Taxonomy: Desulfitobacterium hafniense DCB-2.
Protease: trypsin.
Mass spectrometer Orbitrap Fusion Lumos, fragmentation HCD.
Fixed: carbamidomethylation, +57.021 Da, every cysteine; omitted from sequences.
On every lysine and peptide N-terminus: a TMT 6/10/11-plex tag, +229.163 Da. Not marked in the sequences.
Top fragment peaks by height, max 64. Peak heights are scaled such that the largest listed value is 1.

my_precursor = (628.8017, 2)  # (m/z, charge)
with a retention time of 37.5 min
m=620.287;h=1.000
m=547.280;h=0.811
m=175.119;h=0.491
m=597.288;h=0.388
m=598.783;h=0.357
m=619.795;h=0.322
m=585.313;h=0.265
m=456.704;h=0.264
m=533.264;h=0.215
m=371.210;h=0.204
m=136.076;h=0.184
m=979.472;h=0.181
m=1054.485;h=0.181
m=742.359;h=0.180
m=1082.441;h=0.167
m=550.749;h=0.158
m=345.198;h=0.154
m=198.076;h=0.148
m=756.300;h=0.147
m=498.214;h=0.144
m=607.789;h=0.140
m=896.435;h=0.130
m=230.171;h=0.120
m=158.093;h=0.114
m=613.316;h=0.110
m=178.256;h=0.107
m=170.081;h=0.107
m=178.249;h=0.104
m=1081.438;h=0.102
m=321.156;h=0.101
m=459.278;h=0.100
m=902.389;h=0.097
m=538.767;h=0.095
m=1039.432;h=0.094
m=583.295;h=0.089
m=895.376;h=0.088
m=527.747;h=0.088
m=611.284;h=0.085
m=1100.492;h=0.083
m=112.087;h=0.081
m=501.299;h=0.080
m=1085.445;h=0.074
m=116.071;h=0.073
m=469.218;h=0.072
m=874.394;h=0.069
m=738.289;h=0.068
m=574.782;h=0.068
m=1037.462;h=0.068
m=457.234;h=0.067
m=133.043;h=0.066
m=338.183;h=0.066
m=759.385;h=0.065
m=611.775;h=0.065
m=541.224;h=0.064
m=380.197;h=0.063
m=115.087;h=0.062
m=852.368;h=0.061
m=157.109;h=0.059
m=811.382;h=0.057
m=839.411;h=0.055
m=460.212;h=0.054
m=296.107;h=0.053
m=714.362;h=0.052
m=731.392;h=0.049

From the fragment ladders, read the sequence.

The precursor's neutral mass is 1255.589 Da, given m/z 628.8017 and charge 2+.

y ladder (C-terminus first), start = water + proton (19.018):
y1 175.119: +156.101 = R
y2 338.183: +163.064 = Y
y3 498.214: +160.031 = C(+57.02)
y5 756.300: +258.086 = possibly E + E
Last y ion to MH+: 500.30 = perhaps D + R, after taking off the terminal +229.16 (order unknown)

b ions: N-terminus first, starting mass one proton (1.007):
b1 345.198: +344.191 = D with the terminal +229.16
b2 501.299: +156.101 = R
b4 759.385: +258.086 = possibly E + E
Last b -> MH+ - H2O (whole peptide): 479.20 = residues not identified by this step

Sequence with mass gaps: DR<gap 258.086>CYR.

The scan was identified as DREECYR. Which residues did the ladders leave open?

258.086 Da is EE, whose residues add up to 258.085.
Calculated mass 1255.582 Da; observed 1255.589 Da.

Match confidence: very high
Peak identities:
| m/z | ion |
|---|---|
| 112.087 | immonium R-NH3 |
| 133.043 | immonium C(cam) |
| 136.076 | immonium Y |
| 157.109 | y1-H2O |
| 158.093 | y1-NH3 |
| 175.119 | y1 |
| 230.171 | whole tag |
| 321.156 | y2-NH3 |
| 338.183 | y2 |
| 345.198 | b1 |
| 380.197 | b4^2 |
| 456.704 | y6^2 |
| 460.212 | b5^2 |
| 498.214 | y3 |
| 501.299 | b2 |
| 613.316 | b3-NH3 |
| 619.795 | p-H2O^2 |
| 620.287 | p-NH3^2 |
| 731.392 | a4 |
| 738.289 | y5-H2O |
| 742.359 | b4-NH3 |
| 756.300 | y5 |
| 759.385 | b4 |
| 895.376 | y6-NH3 |
| 902.389 | b5-NH3 |